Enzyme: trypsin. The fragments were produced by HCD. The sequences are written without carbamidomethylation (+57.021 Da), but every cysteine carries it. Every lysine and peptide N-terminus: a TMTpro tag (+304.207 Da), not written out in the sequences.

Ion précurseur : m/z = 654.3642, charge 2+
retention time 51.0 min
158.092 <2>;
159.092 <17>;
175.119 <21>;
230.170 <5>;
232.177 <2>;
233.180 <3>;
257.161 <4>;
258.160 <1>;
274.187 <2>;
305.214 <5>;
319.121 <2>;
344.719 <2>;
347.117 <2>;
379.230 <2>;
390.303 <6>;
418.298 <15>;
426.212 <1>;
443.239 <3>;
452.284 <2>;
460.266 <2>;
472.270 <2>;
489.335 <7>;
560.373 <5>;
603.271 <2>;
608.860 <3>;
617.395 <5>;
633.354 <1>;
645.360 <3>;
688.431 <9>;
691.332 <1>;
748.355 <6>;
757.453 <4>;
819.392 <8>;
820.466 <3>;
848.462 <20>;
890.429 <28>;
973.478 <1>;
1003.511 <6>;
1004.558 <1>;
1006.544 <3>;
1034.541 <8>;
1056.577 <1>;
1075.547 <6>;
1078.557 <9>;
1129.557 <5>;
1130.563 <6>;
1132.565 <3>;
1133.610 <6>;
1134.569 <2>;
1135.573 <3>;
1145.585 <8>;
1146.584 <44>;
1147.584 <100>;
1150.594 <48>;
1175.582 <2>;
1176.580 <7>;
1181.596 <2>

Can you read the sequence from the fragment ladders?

Charge 2+ and m/z 654.3642 put the neutral mass of the precursor at 1306.714 Da.

From a start of water plus a proton (19.018), the y ions read from the C-terminal end:
y1 175.119: +156.101 = R
y2 274.187: +99.068 = V
y3 460.266: +186.079 = W
y5 691.332: +231.066 = a gap consistent with A + C(+57.02)
y6 748.355: +57.023 = G
y7 819.392: +71.037 = A
y8 890.429: +71.037 = A
Delta mass, final y ion to intact peptide (MH+): 417.29 = L/I with the terminal +304.21

b series, reading in from the N-terminus, initial value a proton (1.007):
b1 418.298: +417.291 = L/I with the terminal +304.21
b2 489.335: +71.037 = A
b3 560.373: +71.038 = A
b4 617.395: +57.022 = G
b5 688.431: +71.036 = A
b6 848.462: +160.031 = C(+57.02)
b7 1034.541: +186.079 = W
b8 1133.610: +99.069 = V
Remainder from the last b ion to MH+ minus water: 156.10 = R

The spectrum matches LAAGACWVR, whose calculated mass is 1306.714 Da. The masses do not tell L from I, so that choice is not read from the ladders.

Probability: 0.99
Fragment ions: 890.429 (y8), 175.119 (y1), 848.462 (b6), 159.092 (imm. W), 418.298 (b1), 688.431 (b5), 819.392 (y7), 1034.541 (b7), 489.335 (b2), 1133.610 (b8), 390.303 (a1), 748.355 (y6), 305.214 (whole tag), 617.395 (b4), 560.373 (b3), 257.161 (y2-NH3), 443.239 (y3-NH3), 645.360 (precursor-H2O^2+), 1006.544 (a7), 820.466 (a6), 460.266 (y3), 158.092 (y1-NH3), 274.187 (y2), 603.271 (y4-NH3), 691.332 (y5)